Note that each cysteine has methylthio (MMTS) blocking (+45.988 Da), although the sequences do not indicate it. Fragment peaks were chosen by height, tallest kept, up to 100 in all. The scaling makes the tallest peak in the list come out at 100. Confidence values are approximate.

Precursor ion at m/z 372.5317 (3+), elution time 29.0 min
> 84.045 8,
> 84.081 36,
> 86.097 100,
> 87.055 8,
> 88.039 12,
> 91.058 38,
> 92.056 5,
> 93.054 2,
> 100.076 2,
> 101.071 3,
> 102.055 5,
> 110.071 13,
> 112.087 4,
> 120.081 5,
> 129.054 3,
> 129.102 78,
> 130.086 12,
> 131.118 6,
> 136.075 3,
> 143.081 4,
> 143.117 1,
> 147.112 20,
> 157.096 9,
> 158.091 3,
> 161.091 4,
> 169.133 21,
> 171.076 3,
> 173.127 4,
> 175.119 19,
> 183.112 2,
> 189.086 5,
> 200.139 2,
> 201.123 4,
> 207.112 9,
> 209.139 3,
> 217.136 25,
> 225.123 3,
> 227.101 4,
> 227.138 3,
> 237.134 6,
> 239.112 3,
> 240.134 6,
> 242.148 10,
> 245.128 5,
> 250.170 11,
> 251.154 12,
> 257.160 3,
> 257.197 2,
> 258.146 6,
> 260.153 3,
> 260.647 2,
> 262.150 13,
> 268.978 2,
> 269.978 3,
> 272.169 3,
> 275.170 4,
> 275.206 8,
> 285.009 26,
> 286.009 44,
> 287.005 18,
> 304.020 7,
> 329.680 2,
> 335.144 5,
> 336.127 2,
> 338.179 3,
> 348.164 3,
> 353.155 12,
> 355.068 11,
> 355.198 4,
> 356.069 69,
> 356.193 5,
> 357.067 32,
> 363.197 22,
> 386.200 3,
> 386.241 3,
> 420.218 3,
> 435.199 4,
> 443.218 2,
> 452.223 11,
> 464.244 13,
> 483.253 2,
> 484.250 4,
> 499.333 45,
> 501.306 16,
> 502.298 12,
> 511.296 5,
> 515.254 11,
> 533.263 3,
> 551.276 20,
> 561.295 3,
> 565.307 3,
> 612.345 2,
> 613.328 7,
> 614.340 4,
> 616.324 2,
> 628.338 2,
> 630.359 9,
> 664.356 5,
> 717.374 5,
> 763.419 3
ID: NTHVISTTSR
Conf.: 99%
Modified residues: none
Molecular formula: C45H78N16O17
Theoretical neutral mass: 1114.5731 Da
Share of listed intensity explained: 25%
Cleavages seen: 7 of 9
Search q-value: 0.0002
Taxon: Saccharomyces cerevisiae
Residues whose order the peaks leave open: N1-H3
Peaks accounted for: Imm-L/I at 86.097, a1 at 87.055, Imm-H at 110.071, Imm-R-NH3 at 112.087, y1-NH3 at 158.091, y1 at 175.119, y2 at 262.150, b3-H2O at 335.144, b3-NH3 at 336.127, int THV at 338.179, b3 at 353.155, y3 at 363.197, b4-NH3 at 435.199, b4 at 452.223, y4 at 464.244, y5-H2O at 533.263, y5 at 551.276, b5 at 565.307, y6 at 664.356

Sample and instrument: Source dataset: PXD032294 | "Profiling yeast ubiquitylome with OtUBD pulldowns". Species: Saccharomyces cerevisiae. Recorded for this sample: material: whole cell lysate, affinity pulldown eluate; medium: YPD; time: mid-exponential phase. Digestion of the proteins employed trypsin. Spectra from Q Exactive.